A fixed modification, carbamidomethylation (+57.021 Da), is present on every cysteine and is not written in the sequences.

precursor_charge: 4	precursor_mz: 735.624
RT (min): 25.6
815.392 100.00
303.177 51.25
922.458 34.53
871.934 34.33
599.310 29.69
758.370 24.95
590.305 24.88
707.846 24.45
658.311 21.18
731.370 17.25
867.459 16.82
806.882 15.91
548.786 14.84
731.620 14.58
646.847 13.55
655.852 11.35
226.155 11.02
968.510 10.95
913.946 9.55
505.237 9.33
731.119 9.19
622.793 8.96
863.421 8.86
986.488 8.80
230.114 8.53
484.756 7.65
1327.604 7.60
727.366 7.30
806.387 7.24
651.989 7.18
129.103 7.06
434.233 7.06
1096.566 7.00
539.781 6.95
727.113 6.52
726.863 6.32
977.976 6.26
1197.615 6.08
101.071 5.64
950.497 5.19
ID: KPKPDSDVTQTINTVAYHARPDSDQR, probability 0.90
Modified residues: none; Chemical formula: C124H199N39O44; Monoisotopic mass: 2938.4533 Da; Share of listed intensity explained: 93%; Protein match: BRCA1-associated RING domain protein 1 (BARD1, Q99728); Position in protein: 706-731; Residues whose order the peaks leave open: K1-P2, K3-V8, Y17-D22, S23-D24, Q25-R26
Fragment annotation:
101.071: immonium Q
226.155: b2
230.114: internal TQ
303.177: y2
434.233: b8++
484.756: b9++
505.237: y4
539.781: b10-H2O++
548.786: b10++
590.305: b11-H2O++
599.310: b11++
622.793: y10++
646.847: b12-H2O++
655.852: b12++
658.311: y11++
707.846: y12++
731.119: precursor-H2O++++
731.370: precursor-NH3++++
731.620: precursor-NH3++++ isotope
758.370: y13++
806.387: y14-H2O++
806.882: y14-NH3++
815.392: y14++
863.421: y15-NH3++
867.459: b8
871.934: y15++
913.946: y16-NH3++
922.458: y16++
950.497: b9-H2O
968.510: b9
977.976: y17-NH3++
986.488: y17++
1096.566: b10
1197.615: b11

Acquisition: The sample originates from Homo sapiens. Proteolysis: trypsin. The technique used to fragment the peptides was HCD.